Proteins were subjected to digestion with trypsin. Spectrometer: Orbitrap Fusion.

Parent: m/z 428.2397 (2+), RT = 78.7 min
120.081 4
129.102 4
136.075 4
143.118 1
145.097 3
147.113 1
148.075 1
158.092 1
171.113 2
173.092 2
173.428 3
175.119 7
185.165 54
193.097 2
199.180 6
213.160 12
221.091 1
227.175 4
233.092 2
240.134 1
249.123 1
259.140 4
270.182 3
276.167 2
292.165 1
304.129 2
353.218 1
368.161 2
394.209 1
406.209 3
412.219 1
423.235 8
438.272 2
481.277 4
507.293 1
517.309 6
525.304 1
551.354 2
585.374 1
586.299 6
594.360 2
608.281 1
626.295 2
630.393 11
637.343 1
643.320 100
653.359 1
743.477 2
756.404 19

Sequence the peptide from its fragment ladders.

The precursor ion at m/z 428.2397 carries charge 2+, so its neutral mass is 854.465 Da.

Starting from water plus a proton (19.018), the y series reads from the C-terminus:
y1 175.119: +156.101 = R
y2 276.167: +101.048 = T
y3 423.235: +147.068 = F
y4 586.299: +163.064 = Y
y5 643.320: +57.021 = G
y6 756.404: +113.084 = L/I
Interval from the last y ion to the full peptide (MH+): 99.07 = V

b series (read from the N-terminus; start 1.007, a proton):
b2 213.160: +212.153 = a gap, perhaps L/I + V
b3 270.182: +57.022 = G

Match = VLGYFTR, mass (calc.) = 854.465 Da. Note that the steps do not separate L from I.

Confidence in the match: very strong
Peak annotations: 120.081 [imm. F], 136.075 [imm. Y], 143.118 [int. LG-CO], 158.092 [y1-NH3], 171.113 [int. LG], 175.119 [y1], 185.165 [a2], 193.097 [int. GY-CO], 213.160 [b2], 221.091 [int. GY], 249.123 [int. FT], 259.140 [y2-NH3], 270.182 [b3], 276.167 [y2], 368.161 [int. GYF], 406.209 [y3-NH3], 423.235 [y3], 586.299 [y4], 626.295 [y5-NH3], 643.320 [y5], 756.404 [y6]